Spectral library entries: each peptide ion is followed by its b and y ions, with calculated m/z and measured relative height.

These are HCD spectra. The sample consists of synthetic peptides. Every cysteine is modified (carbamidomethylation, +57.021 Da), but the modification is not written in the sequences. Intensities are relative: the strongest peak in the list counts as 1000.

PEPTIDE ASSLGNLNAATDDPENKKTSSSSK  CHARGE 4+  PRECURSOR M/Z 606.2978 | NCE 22
Masse 159.076, Int. 218 = b2
Masse 246.108, Int. 38 = b3
Masse 359.193, Int. 52 = b4
Masse 398.210, Int. 20 = y11^3
Masse 416.214, Int. 14 = b5
Masse 436.553, Int. 7 = y12^3
Masse 474.895, Int. 8 = y13^3
Masse 483.764, Int. 8 = y9^2
Masse 508.578, Int. 43 = y14^3
Masse 530.257, Int. 16 = b6
Masse 532.257, Int. 38 = y15^3
Masse 548.286, Int. 6 = y10^2
Masse 555.936, Int. 31 = y16^3
Masse 593.950, Int. 65 = y17^3
Masse 596.289, Int. 9 = y6
Masse 596.812, Int. 97 = y11^2
Masse 631.645, Int. 78 = y18^3
Masse 643.341, Int. 14 = b7
Masse 654.326, Int. 32 = y12^2
Masse 669.659, Int. 118 = y19^3
Masse 688.666, Int. 1000 = y20^3
Masse 711.839, Int. 78 = y13^2
Masse 724.384, Int. 7 = y7
Masse 726.361, Int. 271 = y21^3
Masse 755.372, Int. 743 = y22^3
Masse 757.384, Int. 17 = b8
Masse 759.359, Int. 10 = b23^3
Masse 762.363, Int. 237 = y14^2
Masse 784.382, Int. 115 = y23^3
Masse 797.881, Int. 145 = y15^2
Masse 828.421, Int. 17 = b9
Masse 833.400, Int. 75 = y16^2
Masse 890.421, Int. 67 = y17^2
Masse 899.458, Int. 8 = b10
Masse 946.963, Int. 14 = y18^2
Masse 1003.985, Int. 5 = y19^2
Masse 1032.496, Int. 43 = y20^2

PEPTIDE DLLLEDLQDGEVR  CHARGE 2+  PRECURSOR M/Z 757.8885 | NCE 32
Masse 175.119, Int. 99 = y1
Masse 229.118, Int. 1000 = b2
Masse 274.187, Int. 158 = y2
Masse 342.202, Int. 728 = b3
Masse 403.230, Int. 23 = y3
Masse 408.714, Int. 5 = y7^2
Masse 455.286, Int. 83 = b4
Masse 460.251, Int. 372 = y4
Masse 530.749, Int. 5 = y9^2
Masse 575.278, Int. 215 = y5
Masse 584.329, Int. 35 = b5
Masse 587.291, Int. 20 = y10^2
Masse 643.833, Int. 7 = y11^2
Masse 699.356, Int. 35 = b6
Masse 703.337, Int. 277 = y6
Masse 812.440, Int. 8 = b7
Masse 816.421, Int. 309 = y7
Masse 931.448, Int. 531 = y8
Masse 1060.491, Int. 778 = y9
Masse 1173.575, Int. 516 = y10
Masse 1286.659, Int. 84 = y11

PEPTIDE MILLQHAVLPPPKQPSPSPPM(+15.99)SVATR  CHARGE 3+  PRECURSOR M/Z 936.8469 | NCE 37
Masse 175.119, Int. 508 = y1
Masse 245.132, Int. 1000 = b2
Masse 276.167, Int. 73 = y2
Masse 358.216, Int. 660 = b3
Masse 389.200, Int. 134 = y7^2
Masse 437.726, Int. 703 = y8^2
Masse 453.765, Int. 110 = b8^2
Masse 471.300, Int. 170 = b4
Masse 510.307, Int. 81 = b9^2
Masse 529.769, Int. 145 = y10^2
Masse 533.304, Int. 75 = y5
Masse 599.359, Int. 109 = b5
Masse 680.340, Int. 86 = y6
Masse 736.417, Int. 452 = b6
Masse 777.392, Int. 184 = y7
Masse 807.455, Int. 864 = b7
Masse 846.941, Int. 179 = y16^2
Masse 874.445, Int. 265 = y8
Masse 895.467, Int. 174 = y17^2
Masse 906.523, Int. 861 = b8
Masse 1019.607, Int. 756 = b9
Masse 1058.530, Int. 304 = y10
Masse 1145.562, Int. 85 = y11
Masse 1242.615, Int. 646 = y12
Masse 1370.673, Int. 163 = y13

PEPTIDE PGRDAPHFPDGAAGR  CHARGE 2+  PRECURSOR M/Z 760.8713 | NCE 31
Masse 175.119, Int. 130 = y1
Masse 303.178, Int. 21 = y3
Masse 311.183, Int. 58 = b3
Masse 426.210, Int. 220 = b4
Masse 431.236, Int. 1000 = y5
Masse 439.717, Int. 25 = b8^2
Masse 497.247, Int. 110 = b5
Masse 512.752, Int. 27 = y10^2
Masse 546.263, Int. 58 = y6
Masse 609.786, Int. 28 = b12^2
Masse 643.316, Int. 154 = y7
Masse 683.834, Int. 28 = y13^2
Masse 712.345, Int. 33 = y14^2
Masse 731.358, Int. 156 = b7
Masse 790.384, Int. 44 = y8
Masse 878.427, Int. 98 = b8
Masse 1024.496, Int. 129 = y10
Masse 1090.506, Int. 599 = b10
Masse 1095.533, Int. 224 = y11
Masse 1147.528, Int. 25 = b11
Masse 1210.560, Int. 63 = y12
Masse 1346.624, Int. 42 = b14

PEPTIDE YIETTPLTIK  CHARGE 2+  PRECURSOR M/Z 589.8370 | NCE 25
Masse 147.113, Int. 14 = y1
Masse 260.197, Int. 14 = y2
Masse 277.155, Int. 364 = b2
Masse 286.194, Int. 10 = y5^2
Masse 336.718, Int. 3 = y6^2
Masse 361.245, Int. 27 = y3
Masse 406.197, Int. 70 = b3
Masse 451.763, Int. 7 = y8^2
Masse 474.329, Int. 4 = y4
Masse 507.245, Int. 18 = b4
Masse 508.305, Int. 26 = y9^2
Masse 571.381, Int. 142 = y5
Masse 608.293, Int. 8 = b5
Masse 672.429, Int. 90 = y6
Masse 773.477, Int. 264 = y7
Masse 902.519, Int. 1000 = y8
Masse 919.477, Int. 1 = b8
Masse 1015.603, Int. 52 = y9
Masse 1032.561, Int. 1 = b9